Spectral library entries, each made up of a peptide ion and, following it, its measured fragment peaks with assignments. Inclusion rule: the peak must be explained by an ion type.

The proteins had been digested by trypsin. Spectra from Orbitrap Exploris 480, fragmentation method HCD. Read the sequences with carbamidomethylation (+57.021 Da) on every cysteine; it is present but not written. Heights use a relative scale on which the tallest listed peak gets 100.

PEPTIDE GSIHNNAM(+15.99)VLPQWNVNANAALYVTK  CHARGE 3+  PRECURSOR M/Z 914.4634
110.071=11 imm. H
129.102=8 y(1)-H2O
136.075=29 imm. Y
147.113=13 y(1)
159.091=26 imm. W
198.124=13 int. PQ-CO
226.118=74 int. PQ
248.160=19 y(2)
347.228=14 y(3)
412.199=12 int. PQW
412.671=9 b(8)-NH3²⁺
421.185=18 b(8)²⁺
470.718=13 b(9)²⁺
510.292=19 y(4)
526.240=24 int. PQWN
623.373=11 y(5)
625.309=16 int. PQWNV
694.326=16 b(7)
694.413=9 y(6)
765.449=11 y(7)
787.415=7 y(14)-H2O²⁺
789.877=7 b(14)²⁺
836.426=9 y(15)-NH3²⁺
841.361=35 b(8)
844.943=24 y(15)²⁺
876.429=9 b(9)-CH4SO
879.498=20 y(8)
912.435=10 a(9)
940.430=67 b(9)
950.529=21 y(9)
989.515=23 b(10)-CH4SO
1025.517=8 a(10)
1036.488=7 b(10)-NH3
1047.542=8 y(10)-NH3
1053.513=100 b(10)
1064.572=56 y(10)
1277.687=26 y(12)
1463.762=24 y(13)
1688.875=19 y(15)
Estimated confidence: almost certain, 99%

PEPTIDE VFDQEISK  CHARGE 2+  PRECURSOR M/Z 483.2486
120.080=100 imm. F
129.102=7 y(1)-H2O
130.086=3 y(1)-NH3
147.112=7 y(1)
216.134=4 y(2)-H2O
219.149=69 a(2)
234.144=21 y(2)
235.107=3 int. FD-CO
244.092=14 int. DQ
247.144=11 b(2)
258.108=6 int. QE
263.102=4 int. FD
329.217=1 y(3)-H2O
347.228=15 y(3)
355.124=2 int. DQE-H2O
362.170=2 b(3)
371.191=3 int. QEI
373.134=33 int. DQE
391.160=6 int. FDQ
433.715=2 y(7)²⁺
458.222=2 int. QEIS
458.260=3 y(4)-H2O
476.270=8 y(4)
486.218=7 int. DQEI
520.202=15 int. FDQE
586.318=4 y(5)-H2O
587.302=9 y(5)-NH3
604.328=19 y(5)
701.346=3 y(6)-H2O
702.331=4 y(6)-NH3
719.355=79 y(6)
848.410=3 y(7)-H2O
866.423=61 y(7)
Estimated confidence: almost certain, 99%

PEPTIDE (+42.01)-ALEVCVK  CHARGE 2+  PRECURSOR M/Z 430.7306
114.055=18 b(1)
129.102=10 y(1)-H2O
130.086=7 y(1)-NH3
133.043=17 imm. C(cam)
147.112=20 y(1)
199.143=2 a(2)
201.123=4 int. EV-CO
211.107=2 int. EV-H2O
215.139=31 int. LE-CO
227.139=22 b(2)
229.118=3 int. EV
232.111=15 int. VC-CO
243.133=28 int. LE
246.181=23 y(2)
260.106=18 int. VC
342.201=4 int. LEV
356.180=8 b(3)
359.175=7 int. VCV
371.138=15 int. EVC-H2O
374.206=4 y(6)²⁺
388.200=3 y(3)-H2O
389.148=20 int. EVC
406.211=51 y(3)
488.219=4 int. EVCV
502.233=2 int. LEVC
505.279=88 y(4)
616.311=31 y(5)-H2O
634.321=100 y(5)
747.406=17 y(6)
Estimated confidence: almost certain, 99%